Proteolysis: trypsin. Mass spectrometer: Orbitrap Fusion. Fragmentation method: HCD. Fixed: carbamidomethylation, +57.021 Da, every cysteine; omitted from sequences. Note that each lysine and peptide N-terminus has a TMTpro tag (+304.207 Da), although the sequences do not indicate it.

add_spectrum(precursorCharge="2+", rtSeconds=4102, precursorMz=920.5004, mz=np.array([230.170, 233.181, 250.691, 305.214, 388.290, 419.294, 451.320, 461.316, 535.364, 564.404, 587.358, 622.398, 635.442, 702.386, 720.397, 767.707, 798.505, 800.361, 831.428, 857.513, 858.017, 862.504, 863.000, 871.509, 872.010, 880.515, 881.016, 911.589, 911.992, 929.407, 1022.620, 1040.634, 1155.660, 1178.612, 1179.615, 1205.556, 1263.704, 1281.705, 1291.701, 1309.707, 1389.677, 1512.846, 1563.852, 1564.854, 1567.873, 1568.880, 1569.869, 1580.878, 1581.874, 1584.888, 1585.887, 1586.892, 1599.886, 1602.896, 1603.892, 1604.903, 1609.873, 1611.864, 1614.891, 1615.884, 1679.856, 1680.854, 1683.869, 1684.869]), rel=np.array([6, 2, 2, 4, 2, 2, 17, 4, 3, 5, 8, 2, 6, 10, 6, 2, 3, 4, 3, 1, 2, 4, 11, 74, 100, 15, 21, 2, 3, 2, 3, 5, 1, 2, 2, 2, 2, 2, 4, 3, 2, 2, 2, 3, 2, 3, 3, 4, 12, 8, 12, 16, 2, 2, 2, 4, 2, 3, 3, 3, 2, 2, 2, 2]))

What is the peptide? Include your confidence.
1) RGS(ph)DELYAIK: almost certain

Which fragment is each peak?
precursor-98^2 isotope at 872.010 | precursor-98^2 at 871.509 | y1 at 451.320 | b4-98 at 702.386 | b3-98 at 587.358 | y3 at 635.442 | y6 at 1040.634 | y2 at 564.404 | b9-98 at 1291.701 | whole tag at 305.214 | b1 at 461.316 | b4 at 800.361 | y4 at 798.505 | b5-98 at 831.428 | precursor-17^2 at 911.992 | y6-18 at 1022.620 | y5 at 911.589 | b5 at 929.407 | y9-98 at 1281.705 | b9 at 1389.677 | b8-98 isotope at 1179.615 | b8-98 at 1178.612 | b7 at 1205.556 | y7 at 1155.660

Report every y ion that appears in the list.
y1, y2, y3, y4, y5, y6 and y7.

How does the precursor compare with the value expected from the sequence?
Referenced to the computed m/z of 920.4967, the error is +4.0 ppm.

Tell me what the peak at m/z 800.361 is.
The ion observed at m/z 800.361 is b4. It represents the first 4 residues (RGSD), charge 1+.

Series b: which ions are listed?
b1, b4, b5, b7 and b9.